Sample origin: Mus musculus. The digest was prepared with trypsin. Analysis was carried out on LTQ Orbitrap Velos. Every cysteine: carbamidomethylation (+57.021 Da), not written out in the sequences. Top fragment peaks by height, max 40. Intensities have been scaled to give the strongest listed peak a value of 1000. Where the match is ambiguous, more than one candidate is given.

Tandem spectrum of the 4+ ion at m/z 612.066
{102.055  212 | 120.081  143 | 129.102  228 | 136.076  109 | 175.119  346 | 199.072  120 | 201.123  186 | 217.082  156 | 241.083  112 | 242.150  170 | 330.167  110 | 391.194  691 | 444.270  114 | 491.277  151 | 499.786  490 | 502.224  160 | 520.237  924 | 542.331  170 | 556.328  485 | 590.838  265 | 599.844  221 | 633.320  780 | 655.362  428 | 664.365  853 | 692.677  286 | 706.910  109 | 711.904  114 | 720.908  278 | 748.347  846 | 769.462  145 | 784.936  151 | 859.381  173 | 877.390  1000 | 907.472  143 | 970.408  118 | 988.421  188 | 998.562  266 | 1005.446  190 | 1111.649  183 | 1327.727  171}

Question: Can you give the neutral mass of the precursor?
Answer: Applying (m/z − 1.00728) × 4 yields 2444.235 Da.

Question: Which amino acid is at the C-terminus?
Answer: Residue: arginine (R).

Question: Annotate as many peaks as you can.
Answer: y1 +R 175.12; y3 +SE 391.19; y4 +E 520.24; y5 +L 633.32; y6 +D 748.35; y7 +E 877.39; y8 +Q 1005.45; b6 769.46; b8 +TQ 998.56; b8^2 499.79; b9 +I 1111.65; b9^2 556.33; b10^2 +S 599.84; b11 +E 1327.73; b11^2 664.37; b12^2 +L 720.91; b13^2 +Q 784.94; y4-H2O 502.22; y7-H2O 859.38; y8-NH3 988.42; b8-NH3^2 491.28; b10-H2O^2 590.84; b11-H2O^2 655.36; b12-H2O^2 711.90; SE-H2O internal 199.07; IS internal 201.12; SE internal 217.08; QI internal 242.15; ISE internal 330.17; immonium E 102.06

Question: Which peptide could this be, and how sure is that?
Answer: KIRELETQISELQEDLESER (99%)

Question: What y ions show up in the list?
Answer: y1, y3, y4, y5, y6, y7 and y8.

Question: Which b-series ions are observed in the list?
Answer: b6, b8, b9, b10, b11, b12 and b13.

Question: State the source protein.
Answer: Myosin-9 (Myh9, Q8VDD5), residues 1105 to 1124.